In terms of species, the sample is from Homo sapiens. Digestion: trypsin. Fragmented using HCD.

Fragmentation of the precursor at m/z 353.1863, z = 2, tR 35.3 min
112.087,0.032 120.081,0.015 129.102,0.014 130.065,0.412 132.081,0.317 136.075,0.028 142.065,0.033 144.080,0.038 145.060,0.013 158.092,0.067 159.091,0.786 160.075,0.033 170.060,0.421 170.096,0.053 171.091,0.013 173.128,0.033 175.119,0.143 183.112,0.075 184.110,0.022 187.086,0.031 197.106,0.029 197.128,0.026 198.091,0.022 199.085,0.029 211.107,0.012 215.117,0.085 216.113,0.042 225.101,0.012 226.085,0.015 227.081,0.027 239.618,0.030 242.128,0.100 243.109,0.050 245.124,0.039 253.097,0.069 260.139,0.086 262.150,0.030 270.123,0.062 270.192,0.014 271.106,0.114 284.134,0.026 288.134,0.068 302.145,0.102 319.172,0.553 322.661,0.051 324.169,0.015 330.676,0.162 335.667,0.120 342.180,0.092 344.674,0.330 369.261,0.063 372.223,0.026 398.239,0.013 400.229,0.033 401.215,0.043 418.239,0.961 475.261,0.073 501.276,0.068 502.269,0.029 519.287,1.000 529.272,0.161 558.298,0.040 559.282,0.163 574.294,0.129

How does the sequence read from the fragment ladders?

The neutral mass is 704.358 Da for the 2+ precursor at m/z 353.1863.

With water plus a proton (19.018) as the starting point, the y ladder from the C-terminus reads:
y1 175.119: +156.101 = R
y2 262.150: +87.031 = S
y3 319.172: +57.022 = G
y4 418.239: +99.067 = V
y5 519.287: +101.048 = T
From the last y ion up to MH+: 186.08 = W

Answer: the peptide is WTVGSR, with calculated mass 704.361 Da.

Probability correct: 99%
What each peak is:
519.287 y5
418.239 y4
159.091 imm W
319.172 y3
344.674 p-NH3++
175.119 y1
302.145 y3-NH3
260.139 a2
501.276 y5-H2O
288.134 b2
158.092 y1-NH3
270.123 b2-H2O
401.215 y4-NH3
245.124 y2-NH3
400.229 y4-H2O
112.087 imm R-NH3
262.150 y2
145.060 int(GS)